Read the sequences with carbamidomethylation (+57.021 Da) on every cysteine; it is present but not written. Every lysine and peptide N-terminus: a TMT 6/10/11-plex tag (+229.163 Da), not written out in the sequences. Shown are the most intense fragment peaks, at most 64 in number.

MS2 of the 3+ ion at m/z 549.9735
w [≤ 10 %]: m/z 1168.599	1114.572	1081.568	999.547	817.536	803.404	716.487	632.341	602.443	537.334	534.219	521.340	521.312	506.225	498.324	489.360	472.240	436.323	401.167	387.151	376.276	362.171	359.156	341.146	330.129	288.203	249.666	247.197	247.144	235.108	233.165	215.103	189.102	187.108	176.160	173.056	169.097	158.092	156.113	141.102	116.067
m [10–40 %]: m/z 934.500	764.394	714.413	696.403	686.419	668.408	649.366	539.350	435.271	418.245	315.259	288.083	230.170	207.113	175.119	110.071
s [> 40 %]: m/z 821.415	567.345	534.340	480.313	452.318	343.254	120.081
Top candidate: LHSFLGDDVFLR
Estimated confidence: 0.99
Not ruled out: none close
Chemical formula: C74[13C]4H119N18[15N]O20
Calculated mass: 1646.8983 Da
Backbone bonds with an ion: 11 of 11
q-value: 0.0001
Source protein: Glycogen phosphorylase, liver form (PYGL, P06737)
Residues: 522-533
Protein's organism: Homo sapiens
Observed mass: 1646.899 Da
Peak annotations: 110.071 -> immonium H, 120.081 -> immonium F, 158.092 -> y1-17, 173.056 -> int GD, 175.119 -> y1, 187.108 -> int DV-28, 207.113 -> int SF-28, 215.103 -> int DV, 230.170 -> intact tag, 235.108 -> int SF, 247.144 -> int VF, 288.083 -> int GDD, 288.203 -> y2, 315.259 -> a1, 330.129 -> int DDV, 343.254 -> b1, 362.171 -> int DVF, 387.151 -> int GDDV, 401.167 -> int LGDD, 418.245 -> y3-17, 435.271 -> y3, 452.318 -> a2, 480.313 -> b2, 534.340 -> y4, 539.350 -> a3, 567.345 -> b3, 632.341 -> y5-17, 649.366 -> y5, 686.419 -> a4, 696.403 -> b4-18, 714.413 -> b4, 764.394 -> y6, 803.404 -> y7-18, 821.415 -> y7, 934.500 -> y8, 999.547 -> b7, 1081.568 -> y9, 1114.572 -> b8, 1168.599 -> y10

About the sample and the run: Organism(s): Homo sapiens. The study measures time-resolved protein secretion of the hepatocyte cell lines HepG2 and HepaRG after acute-phase stimulation with IL1b or IL6, using short serum-free collection windows over several days. It also tests ADAM and matrix metalloprotease inhibitors, such as TAPI-0, for their effect on cell surface shedding. Samples were multiplexed with TMT labels. Conditions of this sample: material: secretome (cell culture supernatant). The proteins had been digested by trypsin. Run on Q Exactive.